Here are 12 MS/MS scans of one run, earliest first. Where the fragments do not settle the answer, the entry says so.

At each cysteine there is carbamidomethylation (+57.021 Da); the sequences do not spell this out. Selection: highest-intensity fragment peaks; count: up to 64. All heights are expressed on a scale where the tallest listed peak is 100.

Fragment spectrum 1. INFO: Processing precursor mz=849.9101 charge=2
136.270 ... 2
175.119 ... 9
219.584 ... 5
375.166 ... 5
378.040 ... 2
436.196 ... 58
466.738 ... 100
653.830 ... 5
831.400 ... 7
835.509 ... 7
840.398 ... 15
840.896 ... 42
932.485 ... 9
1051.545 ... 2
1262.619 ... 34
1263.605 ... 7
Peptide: LCTIYDKRPDTCR at M+1
How sure: leaning
Lower-ranked matches: none close
Labelled peaks:
mz,ion
466.74,y7^2
436.20,y3
840.90,p-17^2
1262.62,b10
840.40,p-18^2
932.49,y7
175.12,y1
375.17,b3

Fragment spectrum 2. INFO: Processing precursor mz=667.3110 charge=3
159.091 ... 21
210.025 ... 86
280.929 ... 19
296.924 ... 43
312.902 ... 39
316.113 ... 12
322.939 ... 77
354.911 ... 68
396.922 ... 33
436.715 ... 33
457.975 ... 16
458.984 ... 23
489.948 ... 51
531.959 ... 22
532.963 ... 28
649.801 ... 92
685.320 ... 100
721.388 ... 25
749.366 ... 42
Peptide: ADEWKAPEAEPEEREGR at M+1
How sure: tentative
Lower-ranked matches: ADEWKAPEAEPGEREER at M+1 - doubtful
More than one peptide fits the precursor and some of the fragments.
Labelled peaks under the best match:
mz,ion
685.32,y12^2
649.80,y11^2
749.37,y13^2
436.72,y7^2
159.09,imm W
316.11,b3

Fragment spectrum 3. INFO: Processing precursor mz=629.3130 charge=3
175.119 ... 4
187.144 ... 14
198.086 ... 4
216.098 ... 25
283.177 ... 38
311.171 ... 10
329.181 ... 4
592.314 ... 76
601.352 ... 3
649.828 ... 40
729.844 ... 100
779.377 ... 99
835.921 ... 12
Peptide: GGTIVCN[Deamidated]GYKDREFIR
How sure: fairly confident
Lower-ranked matches: none close
Cleavages seen: 6 of 15
Labelled peaks:
mz,ion
729.84,y11^2
779.38,y12^2
592.31,y9^2
649.83,y10^2
216.10,b3
835.92,y13^2
311.17,b4-18
175.12,y1
198.09,b3-18
329.18,b4

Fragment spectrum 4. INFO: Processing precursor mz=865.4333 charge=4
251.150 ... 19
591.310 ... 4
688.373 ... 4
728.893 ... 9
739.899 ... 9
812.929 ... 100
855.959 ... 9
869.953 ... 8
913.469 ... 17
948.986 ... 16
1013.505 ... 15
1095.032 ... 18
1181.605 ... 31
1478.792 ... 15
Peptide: VVDNTLQTAQQAYEASNPAPVRQEQPAVNYR at M+1
How sure: tentative
Lower-ranked matches: none close
Labelled peaks:
mz,ion
812.93,y14^2
1095.03,y19^2
913.47,y16^2
948.99,y17^2
1013.51,y18^2
728.89,y12^2
869.95,y15^2

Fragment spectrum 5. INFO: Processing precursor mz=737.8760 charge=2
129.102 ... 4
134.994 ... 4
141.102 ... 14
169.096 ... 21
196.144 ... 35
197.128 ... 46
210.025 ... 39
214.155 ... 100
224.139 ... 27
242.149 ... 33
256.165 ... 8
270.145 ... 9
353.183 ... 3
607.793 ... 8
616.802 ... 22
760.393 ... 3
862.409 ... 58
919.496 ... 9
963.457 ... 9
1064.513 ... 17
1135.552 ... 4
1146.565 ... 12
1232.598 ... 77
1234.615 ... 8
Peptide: QLPATTPWMTEAK at M+1
How sure: fairly confident
Lower-ranked matches: none close
Cleavages seen: 5 of 12
Labelled peaks:
mz,ion
214.16,a2
1232.60,y11
862.41,y7
242.15,b2
224.14,b2-18
616.80,y11^2
169.10,int PA
1064.51,y9
141.10,int PA-28
963.46,y8
270.15,int PAT
607.79,y11-18^2
129.10,y1-18
1135.55,y10

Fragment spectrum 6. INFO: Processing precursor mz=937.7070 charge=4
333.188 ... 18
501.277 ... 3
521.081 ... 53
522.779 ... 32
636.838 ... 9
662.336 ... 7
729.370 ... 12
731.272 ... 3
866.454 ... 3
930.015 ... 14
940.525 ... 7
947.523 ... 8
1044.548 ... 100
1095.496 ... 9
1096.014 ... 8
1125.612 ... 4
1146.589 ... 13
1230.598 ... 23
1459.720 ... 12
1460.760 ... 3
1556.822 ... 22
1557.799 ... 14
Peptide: QALREVGSVGQFAGGVPAMCDGVTQGEPGMELAIASR at M+2
How sure: leaning
Lower-ranked matches: QALRDIGSVGQFAGGVPAMCDGVTQGEPGMELAIASR at M+2 - doubtful
More than one peptide fits the precursor and some of the fragments.
Labelled peaks under the best match:
mz,ion
1044.55,y10
522.78,y10^2
1230.60,y12
1556.82,b16
333.19,y3
729.37,b15^2
1459.72,y14
1095.50,y21^2
636.84,b12^2
940.53,b9
1125.61,b11

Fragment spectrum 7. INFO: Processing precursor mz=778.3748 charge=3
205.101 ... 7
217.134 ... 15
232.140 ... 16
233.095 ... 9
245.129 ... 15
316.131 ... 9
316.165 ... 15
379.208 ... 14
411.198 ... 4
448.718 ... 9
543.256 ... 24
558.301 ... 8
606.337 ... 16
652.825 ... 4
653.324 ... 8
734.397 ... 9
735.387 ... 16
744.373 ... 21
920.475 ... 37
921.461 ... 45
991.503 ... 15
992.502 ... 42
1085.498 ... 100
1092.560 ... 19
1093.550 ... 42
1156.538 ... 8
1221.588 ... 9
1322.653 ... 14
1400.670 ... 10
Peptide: QNSVPAFTSPFAPEDWSAGAPR at M+1
How sure: tentative
Lower-ranked matches: none close
Labelled peaks:
mz,ion
1085.50,y10
543.26,y10^2
744.37,b7
316.17,int PAF
1400.67,y13
1156.54,y11
558.30,y6
411.20,b4-18

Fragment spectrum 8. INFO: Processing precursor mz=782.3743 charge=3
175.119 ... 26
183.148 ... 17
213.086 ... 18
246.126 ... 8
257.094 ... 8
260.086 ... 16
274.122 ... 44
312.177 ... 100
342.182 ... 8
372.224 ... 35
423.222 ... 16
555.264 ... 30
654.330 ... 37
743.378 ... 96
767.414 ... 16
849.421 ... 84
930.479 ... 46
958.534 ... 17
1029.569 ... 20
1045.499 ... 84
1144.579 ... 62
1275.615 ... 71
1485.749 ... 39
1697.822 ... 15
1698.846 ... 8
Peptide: LCDGSLPDPIMVDYLVQDHR at M+2
How sure: confident
Lower-ranked matches: none close
Cleavages seen: 12 of 19
Labelled peaks:
mz,ion
312.18,y2
743.38,y12^2
1045.50,y8
849.42,y14^2
1275.62,y10
1144.58,y9
930.48,y7
274.12,b2
1485.75,y12
654.33,y5
555.26,y4
175.12,y1
213.09,int PD
260.09,int DGS
767.41,y6
423.22,int LPDP
1697.82,y14
246.13,a2
342.18,int PIM

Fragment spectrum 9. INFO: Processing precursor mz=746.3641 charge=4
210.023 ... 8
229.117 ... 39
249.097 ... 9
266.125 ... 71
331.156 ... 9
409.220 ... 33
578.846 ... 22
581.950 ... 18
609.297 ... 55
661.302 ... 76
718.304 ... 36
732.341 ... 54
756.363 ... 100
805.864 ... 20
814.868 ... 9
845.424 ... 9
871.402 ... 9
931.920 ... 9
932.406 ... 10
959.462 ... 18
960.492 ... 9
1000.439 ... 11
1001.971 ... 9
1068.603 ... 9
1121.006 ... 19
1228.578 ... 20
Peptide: HQFITLAGIHNMWHGMFNLAHDYAR at M+2
How sure: fairly confident
Lower-ranked matches: none close
Cleavages seen: 10 of 24
Labelled peaks:
mz,ion
661.30,y5
266.13,b2
732.34,y6
409.22,y3
1121.01,y19^2
581.95,b15^3
959.46,y8
1000.44,y16^2
331.16,y5^2
249.10,b2-17
931.92,y15^2
845.42,y7

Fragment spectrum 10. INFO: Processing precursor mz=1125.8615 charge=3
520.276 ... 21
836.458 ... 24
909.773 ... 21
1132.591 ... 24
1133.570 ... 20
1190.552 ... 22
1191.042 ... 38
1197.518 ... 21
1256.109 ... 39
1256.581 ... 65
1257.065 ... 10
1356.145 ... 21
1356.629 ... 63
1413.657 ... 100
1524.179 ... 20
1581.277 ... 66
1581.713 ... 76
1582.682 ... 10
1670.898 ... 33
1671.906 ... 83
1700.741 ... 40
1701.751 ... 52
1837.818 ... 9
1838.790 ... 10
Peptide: VLDGYDSLMTTNLLHGFLWQNGEAMNYDR at M+2
How sure: tentative
Lower-ranked matches: VLDGYDSLMTTN[Deamidated]LLHGFLWQNGEAMNYDR at M+1 - doubtful
A deamidated peptide is hard to tell from a heavier isotope of the unmodified one.
Labelled peaks under the best match:
mz,ion
1413.66,y24^2
1701.75,y14 iso1
1700.74,y14
1190.55,y20^2
1197.52,y10
1356.15,y23^2
1837.82,y15

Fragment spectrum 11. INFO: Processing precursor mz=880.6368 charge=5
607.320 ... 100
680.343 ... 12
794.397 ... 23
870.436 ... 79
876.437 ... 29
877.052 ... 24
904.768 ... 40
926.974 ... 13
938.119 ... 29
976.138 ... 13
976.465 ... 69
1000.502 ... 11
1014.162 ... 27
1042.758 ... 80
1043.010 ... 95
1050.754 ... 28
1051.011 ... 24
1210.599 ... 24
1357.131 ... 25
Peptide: AKNEASDKPFGTLIDVYESGFEFIGHSMRPAPLADPTSFR at M+1
How sure: tentative
Lower-ranked matches: none close
Labelled peaks:
mz,ion
607.32,y5
870.44,y16^2
976.47,y26^3 iso1
904.77,y24^3
1210.60,y22^2
794.40,b15^2
976.14,y26^3
926.97,y17^2
680.34,b13^2
1000.50,y18^2

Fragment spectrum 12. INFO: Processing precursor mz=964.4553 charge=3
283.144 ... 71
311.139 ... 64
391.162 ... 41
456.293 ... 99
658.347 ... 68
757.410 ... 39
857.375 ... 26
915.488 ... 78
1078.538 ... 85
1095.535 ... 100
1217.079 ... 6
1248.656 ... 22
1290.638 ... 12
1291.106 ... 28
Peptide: FYFDQPDNRLWCAVYSAVSDAPLR at M+1
How sure: fairly confident
Lower-ranked matches: none close
Cleavages seen: 10 of 23
Labelled peaks:
mz,ion
1095.54,y19^2
456.29,y4
1078.54,y10
915.49,y9
283.14,a2
658.35,y6
311.14,b2
391.16,int FDQ
757.41,y7
857.38,b13^2
1248.66,y12
1290.64,y22^2
1217.08,y21^2

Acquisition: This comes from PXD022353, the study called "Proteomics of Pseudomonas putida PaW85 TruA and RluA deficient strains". Source species: Pseudomonas putida KT2440. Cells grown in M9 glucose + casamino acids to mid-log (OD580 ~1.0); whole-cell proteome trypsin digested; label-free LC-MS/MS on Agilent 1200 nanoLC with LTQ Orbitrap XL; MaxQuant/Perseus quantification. Digestion protease: trypsin. What were the spectra measured on? LTQ Orbitrap XL.